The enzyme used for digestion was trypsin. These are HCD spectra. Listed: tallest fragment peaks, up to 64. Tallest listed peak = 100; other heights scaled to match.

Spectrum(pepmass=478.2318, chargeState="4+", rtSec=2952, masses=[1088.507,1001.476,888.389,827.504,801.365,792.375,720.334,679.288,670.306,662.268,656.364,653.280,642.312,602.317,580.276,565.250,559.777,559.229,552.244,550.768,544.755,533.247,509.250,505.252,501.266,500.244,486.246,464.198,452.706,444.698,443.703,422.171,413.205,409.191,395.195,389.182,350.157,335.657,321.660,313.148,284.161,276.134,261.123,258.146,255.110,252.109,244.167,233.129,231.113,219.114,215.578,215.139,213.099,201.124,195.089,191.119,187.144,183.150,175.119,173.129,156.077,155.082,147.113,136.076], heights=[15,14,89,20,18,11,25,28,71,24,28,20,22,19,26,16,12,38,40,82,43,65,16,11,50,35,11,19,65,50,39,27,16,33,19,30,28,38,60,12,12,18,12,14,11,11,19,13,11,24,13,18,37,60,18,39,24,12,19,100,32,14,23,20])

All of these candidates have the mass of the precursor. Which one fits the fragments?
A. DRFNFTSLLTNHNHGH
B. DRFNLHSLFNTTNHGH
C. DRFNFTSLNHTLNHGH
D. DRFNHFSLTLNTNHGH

It is D, DRFNHFSLTLNTNHGH. Matches (b and y ions) = 5 for A, 6 for B, 5 for C and 14 for D.

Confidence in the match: 99%
Ion assignments: y1 = 156.077 | y2-18 = 195.089 | y2 = 213.099 | b2-17 = 255.110 | b5^2+ = 335.657 | y3 = 350.157 | b6^2+ = 409.191 | b7-18^2+ = 443.703 | b7^2+ = 452.706 | y4 = 464.198 | b8-18^2+ = 500.244 | a4 = 505.252 | b8^2+ = 509.250 | b4 = 533.247 | b9-18^2+ = 550.768 | b9^2+ = 559.777 | y5 = 565.250 | a5 = 642.312 | b5-17 = 653.280 | y6-17 = 662.268 | b5 = 670.306 | y6 = 679.288 | y7 = 792.375